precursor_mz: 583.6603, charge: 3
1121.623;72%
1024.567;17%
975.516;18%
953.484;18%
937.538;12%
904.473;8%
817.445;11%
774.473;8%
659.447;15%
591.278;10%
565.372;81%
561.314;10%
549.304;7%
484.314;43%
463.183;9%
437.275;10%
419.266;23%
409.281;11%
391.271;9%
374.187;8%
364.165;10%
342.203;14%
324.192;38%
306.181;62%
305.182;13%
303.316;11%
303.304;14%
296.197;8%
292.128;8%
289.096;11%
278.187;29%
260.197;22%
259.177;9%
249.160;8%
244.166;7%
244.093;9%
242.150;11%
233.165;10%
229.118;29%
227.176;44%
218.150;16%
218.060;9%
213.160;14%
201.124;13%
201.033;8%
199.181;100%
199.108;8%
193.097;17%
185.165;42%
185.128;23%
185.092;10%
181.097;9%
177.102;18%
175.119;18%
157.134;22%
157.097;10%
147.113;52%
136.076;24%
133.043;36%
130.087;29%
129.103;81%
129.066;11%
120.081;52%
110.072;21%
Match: ILLAGC(+57.02)PSYDKLLSAK (very high)
Mods: carbamidomethylation on C6; Elemental formula: C79H133N19O23S; Monoisotopic mass: 1747.9542 Da; Mass error: +2.8 ppm; Intensity explained: 41%; Bonds covered: 9 of 15; Order not shown by the fragments: L3-C6, K11-L13
Fragment assignments:
147.11	y1 +K
218.15	y2 +A
305.18	y3 +S
659.45	y6 +KLL
774.47	y7 +D
937.54	y8 +Y
1024.57	y9 +S
1121.62	y10 +P
561.31	y10++
227.18	b2 +IL
129.10	y1-H2O
130.09	y1-NH3
201.12	y2-NH3
199.18	a2
242.15	internal LAG
289.10	internal AGC(+57.02)
463.18	internal PSYD
591.28	internal PSYDK
133.04	immonium C(cam)
136.08	immonium Y

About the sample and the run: The sample was sourced from Mus musculus. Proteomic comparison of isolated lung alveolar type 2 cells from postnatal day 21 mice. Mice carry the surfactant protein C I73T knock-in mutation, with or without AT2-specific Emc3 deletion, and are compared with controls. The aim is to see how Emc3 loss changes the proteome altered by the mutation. AT2 cells isolated, proteins extracted by MPLEx, reduced, alkylated, trypsin digested, C18 desalted; nanoLC (70 cm C18) on Q Exactive HF-X, data-dependent HCD, label-free. Conditions of this sample: strain: C57BL/6J; material: isolated lung alveolar type 2 cells; genotype: Sftpc I73T knock-in with Emc3 deletion in AT2 cells (I73T/CreERT;Emc3 flox/flox). Digest: trypsin. Fragmentation = HCD.